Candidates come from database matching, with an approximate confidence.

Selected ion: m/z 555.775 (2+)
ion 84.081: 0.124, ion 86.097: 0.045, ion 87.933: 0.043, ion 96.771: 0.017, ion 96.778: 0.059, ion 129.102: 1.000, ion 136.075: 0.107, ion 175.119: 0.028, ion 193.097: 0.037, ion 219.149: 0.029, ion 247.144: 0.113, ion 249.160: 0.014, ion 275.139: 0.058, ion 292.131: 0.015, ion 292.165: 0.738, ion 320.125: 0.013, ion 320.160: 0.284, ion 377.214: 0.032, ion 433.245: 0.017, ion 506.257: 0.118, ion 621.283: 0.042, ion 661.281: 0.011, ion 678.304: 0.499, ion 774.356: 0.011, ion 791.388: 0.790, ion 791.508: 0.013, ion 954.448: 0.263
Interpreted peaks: 86.097 Imm-L/I; 129.102 a1; 136.075 Imm-Y; 175.119 y1; 292.165 a2; 320.160 b2; 377.214 y3; 433.245 b3; 506.257 y4; 621.283 y5; 661.281 y6-NH3; 678.304 y6; 774.356 y7-NH3; 791.388 y7; 954.448 y8
Sequences that fit:
  [Carbamidomethyl]-VYLGDETTR	0.85
  anything else	0.15
Modified residues: carbamidomethylation on the N-terminus; Calculated monoisotopic mass: 1109.5353 Da; Bond coverage: 7 of 8; Neutral mass: 1109.535 Da; Residues the ladder does not order: none

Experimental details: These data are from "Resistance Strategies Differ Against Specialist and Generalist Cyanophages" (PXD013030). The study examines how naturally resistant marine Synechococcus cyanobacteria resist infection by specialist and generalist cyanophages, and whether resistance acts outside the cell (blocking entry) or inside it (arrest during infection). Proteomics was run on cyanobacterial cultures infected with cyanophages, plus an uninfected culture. Sample details: organism: Synechococcus; treatment: cyanophage infection. Enzyme: trypsin. Which instrument and fragmentation? Q Exactive and HCD.